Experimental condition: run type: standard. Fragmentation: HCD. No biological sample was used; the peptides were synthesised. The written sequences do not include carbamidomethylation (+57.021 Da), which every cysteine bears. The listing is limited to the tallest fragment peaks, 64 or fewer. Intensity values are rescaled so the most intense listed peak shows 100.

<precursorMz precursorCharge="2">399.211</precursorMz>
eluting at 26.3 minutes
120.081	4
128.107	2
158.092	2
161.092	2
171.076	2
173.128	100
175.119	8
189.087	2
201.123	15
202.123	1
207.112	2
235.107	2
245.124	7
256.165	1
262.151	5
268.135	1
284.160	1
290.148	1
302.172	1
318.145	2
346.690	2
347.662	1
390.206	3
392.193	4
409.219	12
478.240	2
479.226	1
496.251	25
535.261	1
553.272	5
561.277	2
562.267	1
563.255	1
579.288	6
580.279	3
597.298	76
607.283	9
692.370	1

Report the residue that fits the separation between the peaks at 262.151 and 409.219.
The gap comes to 147.068. The residue that fits is phenylalanine (F), residue mass 147.068.

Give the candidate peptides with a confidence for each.
SLTSFSR (prob. 99%)

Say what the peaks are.
immonium F at 120.081; y1-NH3 at 158.092; TS-CO internal at 161.092; TS-H2O internal at 171.076; a2 at 173.128; y1 at 175.119; TS internal at 189.087; b2 at 201.123; SF-CO internal at 207.112; SF internal at 235.107; y2-NH3 at 245.124; y2 at 262.151; b3-H2O at 284.160; y5-H2O(2+) at 290.148; b3 at 302.172; y6-H2O(2+) at 346.690; precursor-H2O(2+) at 390.206; y3-NH3 at 392.193; y3 at 409.219; y4-H2O at 478.240; y4-NH3 at 479.226; y4 at 496.251; y5-H2O at 579.288; y5 at 597.298; y6-H2O at 692.370

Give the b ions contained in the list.
b2 and b3.

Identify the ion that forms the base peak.
At m/z 173.128 the ion is a2, which denotes the first 2 residues (SL), charge 1+, minus CO.

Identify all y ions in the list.
y1, y2, y3, y4 and y5.